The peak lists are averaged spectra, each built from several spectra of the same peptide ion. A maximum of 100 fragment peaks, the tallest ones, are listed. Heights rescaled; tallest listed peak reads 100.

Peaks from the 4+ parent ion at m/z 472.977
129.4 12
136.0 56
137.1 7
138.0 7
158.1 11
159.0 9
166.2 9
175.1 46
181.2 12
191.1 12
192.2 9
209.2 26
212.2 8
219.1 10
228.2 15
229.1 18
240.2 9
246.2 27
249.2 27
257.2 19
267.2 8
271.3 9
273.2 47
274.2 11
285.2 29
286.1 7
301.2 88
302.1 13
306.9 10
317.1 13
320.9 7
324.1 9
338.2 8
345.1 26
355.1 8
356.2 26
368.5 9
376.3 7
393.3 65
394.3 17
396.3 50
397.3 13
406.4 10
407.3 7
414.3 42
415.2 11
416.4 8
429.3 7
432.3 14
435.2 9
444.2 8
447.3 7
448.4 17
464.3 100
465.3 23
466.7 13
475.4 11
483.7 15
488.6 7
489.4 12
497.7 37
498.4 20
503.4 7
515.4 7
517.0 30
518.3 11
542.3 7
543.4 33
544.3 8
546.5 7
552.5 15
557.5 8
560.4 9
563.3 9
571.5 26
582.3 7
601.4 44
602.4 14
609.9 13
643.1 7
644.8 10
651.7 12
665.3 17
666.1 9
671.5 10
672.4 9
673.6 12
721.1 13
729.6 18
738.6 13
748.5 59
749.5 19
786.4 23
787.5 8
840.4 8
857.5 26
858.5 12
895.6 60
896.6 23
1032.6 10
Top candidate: HYIEQDAHFFHAFAR
Assignment confidence: high, 99%
Could also be: none
Elemental formula: C89H117N25O22 | Monoisotopic mass: 1887.8805 Da | Matched intensity: 62% | Bond coverage: 13 of 14 | Order not shown by the fragments: H1-Y2
Fragment ions: y1 (175.1), y2 (246.2), y3 (393.3), y4 (464.3), y5 (601.4), y6 (748.5), y7 (895.6), y7++ (448.4), y8 (1032.6), y8++ (517.0), y9++ (552.5), y10++ (609.9), y12++ (738.6), b2 (301.2), b3 (414.3), b4 (543.4), b5 (671.5), b6 (786.4), b7 (857.5), b7++ (429.3), b8++ (497.7), b9++ (571.5), b10++ (644.8), y2-H2O (228.2), y3-NH3 (376.3), y4-NH3 (447.3), b3-H2O (396.3), b7-NH3 (840.4), a2 (273.2), a4 (515.4), imm Y (136.0), y3 isotope (394.3), b3-H2O isotope (397.3), b3 isotope (415.2), y4 isotope (465.3), b4 isotope (544.3), y5 isotope (602.4), y6 isotope (749.5), b6 isotope (787.5), b7 isotope (858.5), y7 isotope (896.6)

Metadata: Sample organism: Zea mays. Ion dissociation was performed by HCD. The fragment scans are low resolution (about ±0.5 m/z).